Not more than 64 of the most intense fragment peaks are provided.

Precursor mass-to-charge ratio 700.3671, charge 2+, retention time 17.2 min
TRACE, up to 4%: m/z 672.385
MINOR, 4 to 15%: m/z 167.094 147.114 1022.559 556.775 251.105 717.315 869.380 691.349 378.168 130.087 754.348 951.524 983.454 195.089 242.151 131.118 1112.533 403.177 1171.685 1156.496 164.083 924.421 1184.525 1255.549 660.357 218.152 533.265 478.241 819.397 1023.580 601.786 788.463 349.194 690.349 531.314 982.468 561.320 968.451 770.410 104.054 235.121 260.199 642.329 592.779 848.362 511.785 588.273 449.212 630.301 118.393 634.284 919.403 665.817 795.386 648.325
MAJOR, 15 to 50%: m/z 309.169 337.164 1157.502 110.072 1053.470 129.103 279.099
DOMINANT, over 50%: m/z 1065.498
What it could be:
#1 DYVAYKEN(deam)GVLK (weak)
Assigned peaks: y1-H2O = 129.103, y1-NH3 = 130.087, y1 = 147.114, a2 = 251.105, y2 = 260.199, b2 = 279.099, b3 = 378.168, b4 = 449.212, y9^2 = 511.785, y5 = 531.314, y10^2 = 561.320, y6 = 660.357, precursor-H2O^2 = 691.349, y7 = 788.463, y8 = 951.524, y9 = 1022.559

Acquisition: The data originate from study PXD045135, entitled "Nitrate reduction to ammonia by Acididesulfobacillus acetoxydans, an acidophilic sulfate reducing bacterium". Biological source: Acididesulfobacillus acetoxydans. Experimental condition: strain: DSM 29876; material: cells; medium: anoxic basal medium with glycerol and yeast extract; time: mid-exponential phase; treatment: nitrate as electron acceptor (20 mM nitrate). The proteins were cleaved with trypsin. Measured on Orbitrap Exploris 480 (HCD).